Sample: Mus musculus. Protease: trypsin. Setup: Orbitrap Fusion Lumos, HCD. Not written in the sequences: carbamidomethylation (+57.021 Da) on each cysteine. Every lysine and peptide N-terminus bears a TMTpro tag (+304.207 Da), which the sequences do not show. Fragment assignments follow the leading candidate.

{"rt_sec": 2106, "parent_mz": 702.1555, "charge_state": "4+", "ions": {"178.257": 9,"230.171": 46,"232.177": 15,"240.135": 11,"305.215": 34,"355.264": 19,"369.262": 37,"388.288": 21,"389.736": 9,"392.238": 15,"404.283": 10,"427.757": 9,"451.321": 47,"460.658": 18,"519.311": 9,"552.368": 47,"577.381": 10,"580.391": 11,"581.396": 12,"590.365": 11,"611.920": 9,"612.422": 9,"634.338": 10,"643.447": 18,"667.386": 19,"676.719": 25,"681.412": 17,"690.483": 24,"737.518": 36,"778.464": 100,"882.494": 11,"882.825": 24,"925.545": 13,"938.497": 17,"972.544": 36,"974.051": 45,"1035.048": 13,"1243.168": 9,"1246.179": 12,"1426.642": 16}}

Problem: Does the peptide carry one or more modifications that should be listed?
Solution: No modifications to list.

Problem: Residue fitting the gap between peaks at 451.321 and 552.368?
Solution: The residue matching the gap of 101.047 is threonine (T), residue mass 101.048.

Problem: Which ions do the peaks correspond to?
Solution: 451.321 = y1, 552.368 = y2, 681.412 = y3, 778.464 = y4, 389.736 = y4++, 938.497 = y5, 1426.642 = y9, 1035.048 = y12++, 737.518 = b1, 369.262 = b1++, 690.483 = b4++, 460.658 = b4+++, 676.719 = b9+++, 925.545 = b8-H2O++, 643.447 = internal PLK, 305.215 = intact tag

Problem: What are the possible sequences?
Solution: KPLKPCCACPETK (near certain)

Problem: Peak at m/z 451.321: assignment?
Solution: At m/z 451.321 the ion is y1, which denotes the last residue (K), charge 1+.

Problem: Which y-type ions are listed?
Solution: y1, y2, y3, y4, y5, y9 and y12.